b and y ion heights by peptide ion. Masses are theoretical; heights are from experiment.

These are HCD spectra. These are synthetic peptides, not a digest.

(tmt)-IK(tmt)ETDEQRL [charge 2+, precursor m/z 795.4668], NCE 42
132.1019	2	y1
288.2030	12	y2
343.2543	30	b1
416.2616	87	y3
465.8049	6	b4^2+
523.3184	54	b5^2+
545.3042	100	y4
587.8396	15	b6^2+
624.3433	7	y8^2+
651.8689	16	b7^2+
700.5121	12	b2
729.9195	16	b8^2+
761.3788	18	y6
829.5547	12	b3
890.4214	5	y7
930.6024	4	b4
1045.6294	51	b5
1174.6720	13	b6
1247.6793	14	y8

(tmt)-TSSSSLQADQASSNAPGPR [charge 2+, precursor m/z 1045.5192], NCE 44
175.1190	29	y1
272.1717	21	y2
329.1932	11	y3
331.2179	73	b1
418.2499	42	b2
426.2459	92	y4
497.2831	39	y5
505.2820	42	b3
592.3140	60	b4
611.3260	11	y6
679.3460	100	b5
698.3580	21	y7
785.3900	16	y8
792.4301	52	b6
856.4272	18	y9
920.4886	45	b7
984.4857	100	y10
991.5258	18	b8
1099.5127	16	y11
1106.5527	40	b9
1170.5498	15	y12
1234.6113	10	b10
1298.6084	11	y13
1411.6924	6	y14
1498.7245	6	y15
1672.7886	5	y17
1759.8206	5	y18

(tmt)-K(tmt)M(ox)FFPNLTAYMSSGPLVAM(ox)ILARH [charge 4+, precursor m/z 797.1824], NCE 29
156.0768	100	y1
762.9361	50	b9^2+
827.4556	33	y7
844.4677	33	b10^2+

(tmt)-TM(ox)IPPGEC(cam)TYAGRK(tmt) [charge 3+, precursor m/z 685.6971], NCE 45
330.7213	3	y4^2+
331.2179	91	b1
376.2757	84	y1
412.2530	12	y5^2+
462.7769	8	y6^2+
478.2533	58	b2
532.3768	8	y2
542.7922	17	y7^2+
589.3983	6	y3
591.3373	34	b3
607.3135	6	y8^2+
635.8242	8	y9^2+
660.4354	11	y4
684.3506	100	y10^2+
688.3901	5	b4
732.8770	91	y11^2+
789.4190	8	y12^2+
823.4988	11	y5
924.5464	12	y6
1084.5770	19	y7
1270.6411	19	y9
1367.6938	44	y10
1464.7467	28	y11

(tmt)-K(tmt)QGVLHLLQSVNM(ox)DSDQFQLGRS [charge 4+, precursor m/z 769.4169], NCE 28
319.1725	71	y3
374.5780	17	b6^3+
412.2727	21	b7^3+
432.2565	71	y4
449.9674	38	b8^3+
492.6536	54	b9^3+
521.6642	50	b10^3+
560.3151	50	y5
561.3634	58	b6^2+
592.7014	67	b12^3+
617.9055	46	b7^2+
641.7132	58	b13^3+
674.4474	58	b8^2+
680.0555	62	b14^3+
738.4767	50	b9^2+
747.4085	100	b16^3+
781.9928	33	b10^2+
790.0947	42	b17^3+
831.5270	25	b11^2+
835.4421	33	y7
839.1175	25	b18^3+
881.8037	29	b19^3+
919.4984	29	b20^3+
950.4690	38	y8
1037.5011	33	y9
1152.5280	38	y10
1413.6063	29	y12

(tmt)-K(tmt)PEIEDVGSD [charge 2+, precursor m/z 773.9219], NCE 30
134.0448	1	y1
221.0768	3	y2
278.0983	3	y3
377.1667	2	y4
528.3287	10	b5^2+
585.8422	100	b6^2+
587.4281	19	b1
621.2362	1	y6
635.3764	33	b7^2+
663.8871	27	b8^2+
707.4031	17	b9^2+
813.5234	2	b3
926.6075	2	b4
960.4156	3	y9
1055.6501	2	b5
1170.6770	3	b6

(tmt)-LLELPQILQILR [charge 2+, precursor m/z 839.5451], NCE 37
175.1190	40	y1
288.2030	7	y2
343.2543	64	b1
401.2871	5	y3
456.3383	36	b2
529.3456	7	y4
585.3809	100	b3
642.4297	7	y5
698.4650	74	b4
755.5138	6	y6
795.5178	2	b5
883.5724	4	y7
923.5764	36	b6
980.6251	95	y8
1036.6604	15	b7
1093.7092	39	y9
1149.7445	11	b8
1222.7518	35	y10
1277.8031	7	b9
1335.8358	46	y11
1390.8871	3	b10
1503.9712	7	b11

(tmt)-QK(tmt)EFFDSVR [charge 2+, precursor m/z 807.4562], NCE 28
175.1190	29	y1
274.1874	2	y2
358.2288	6	b1
361.2194	100	y3
476.2463	3	y4
496.3025	2	b4^2+
569.8367	2	b5^2+
623.3148	2	y5
627.3502	16	b6^2+
628.8455	3	y8^2+
670.8661	10	b7^2+
715.4867	5	b2
720.4004	13	b8^2+
770.3832	12	y6
844.5293	9	b3
899.4258	3	y7
1138.6661	3	b5
1253.6930	36	b6
1256.6836	3	y8
1340.7251	2	b7
1439.7935	6	b8

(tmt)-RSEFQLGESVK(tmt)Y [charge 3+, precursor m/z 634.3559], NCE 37
182.0812	5	y1
193.6393	3	b1^2+
237.1553	4	b2^2+
301.6766	30	b3^2+
375.2108	12	b4^2+
439.2401	100	b5^2+
495.7821	20	b6^2+
524.2928	38	b7^2+
539.3391	99	y2
588.8141	45	b8^2+
602.3459	16	b3
632.3302	37	b9^2+
638.4075	31	y3
681.8644	6	b10^2+
725.4395	78	y4
749.4144	30	b4
854.4821	24	y5
877.4730	49	b5
911.5035	84	y6
990.5570	9	b6
1024.5876	24	y7
1047.5785	12	b7
1152.6462	3	y8
1176.6211	9	b8
1263.6531	13	b9
1299.7146	4	y9
1362.7214	7	b10

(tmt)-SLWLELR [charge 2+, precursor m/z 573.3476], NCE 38
175.1190	61	y1
288.2030	100	y2
317.2022	17	b1
417.2456	3	y3
430.2863	23	b2
530.3297	4	y4
616.3656	35	b3
716.4090	6	y5
729.4497	22	b4
829.4930	5	y6
858.4922	39	b5
971.5764	5	b6

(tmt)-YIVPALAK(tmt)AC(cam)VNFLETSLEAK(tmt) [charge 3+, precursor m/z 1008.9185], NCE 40
376.2757	36	y1
393.2336	91	b1
447.3128	39	y2
506.3176	100	b2
576.3555	18	y3
605.3860	79	b3
657.9311	11	b8^2+
689.4395	10	y4
693.4497	7	b9^2+
773.4759	22	b5
776.4716	17	y5
822.9992	4	b11^2+
877.5192	20	y6
880.0207	15	b12^2+
886.5599	9	b6
953.5549	10	b13^2+
957.5970	7	b7
1006.5618	17	y7
1010.0969	4	b14^2+
1074.6182	4	b15^2+
1119.6459	13	y8
1126.6399	4	y16^2+
1210.6848	15	y18^2+
1266.7142	6	y9
1380.7572	8	y10
1479.8257	3	y11
1710.8934	4	y13

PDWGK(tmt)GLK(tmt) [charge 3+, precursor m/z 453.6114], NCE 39
213.0870	43	b2
376.2757	40	y1
399.1663	2	b3
452.3232	21	y4^2+
456.1878	2	b4
480.8340	100	y5^2+
489.3598	9	y2
546.3813	34	y3
573.8736	98	y6^2+
631.3871	67	y7^2+

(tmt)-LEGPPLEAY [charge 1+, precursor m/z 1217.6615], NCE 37
182.0812	3	y1
253.1183	2	y2
343.2543	58	b1
472.2969	100	b2
529.3184	81	b3
592.2977	8	y5
626.3711	39	b4
689.3505	37	y6
723.4238	5	b5
836.5079	22	b6
965.5505	27	b7
1036.5876	6	b8